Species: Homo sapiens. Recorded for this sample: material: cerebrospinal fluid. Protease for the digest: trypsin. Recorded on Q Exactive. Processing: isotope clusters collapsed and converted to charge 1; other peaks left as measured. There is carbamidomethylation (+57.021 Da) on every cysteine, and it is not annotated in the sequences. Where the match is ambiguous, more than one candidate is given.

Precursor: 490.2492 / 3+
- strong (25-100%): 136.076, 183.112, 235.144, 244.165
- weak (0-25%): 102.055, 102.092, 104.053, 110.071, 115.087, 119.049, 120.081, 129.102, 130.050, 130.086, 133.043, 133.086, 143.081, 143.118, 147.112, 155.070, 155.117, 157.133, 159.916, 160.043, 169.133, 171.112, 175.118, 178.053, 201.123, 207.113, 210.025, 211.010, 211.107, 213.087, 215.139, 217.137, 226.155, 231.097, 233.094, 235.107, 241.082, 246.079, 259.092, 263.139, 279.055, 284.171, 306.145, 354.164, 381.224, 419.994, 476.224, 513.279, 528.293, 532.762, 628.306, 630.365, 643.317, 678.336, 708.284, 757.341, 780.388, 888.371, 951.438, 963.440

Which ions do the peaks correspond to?
  147.112 y1
  244.165 y2
  381.224 y3
  528.293 y4
  643.317 y5
  951.438 y8
  476.224 y8(2+)
  532.762 y9(2+)
  263.139 b2
  129.102 y1-H2O
  130.086 y1-NH3
  226.155 y2-H2O
  235.144 a2
  115.087 internal AA-CO
  143.081 internal AA
  143.118 internal LG-CO
  171.112 internal LG
  207.113 internal YA-CO
  235.107 internal YA
  306.145 internal YAA
  110.071 Imm-H
  120.081 Imm-F
  136.076 Imm-Y

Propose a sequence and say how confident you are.
VYAALGNHDFHPK, firm

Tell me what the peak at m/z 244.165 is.
Ion y2 is the peak at m/z 244.165: the last 2 residues (PK), charge 1+.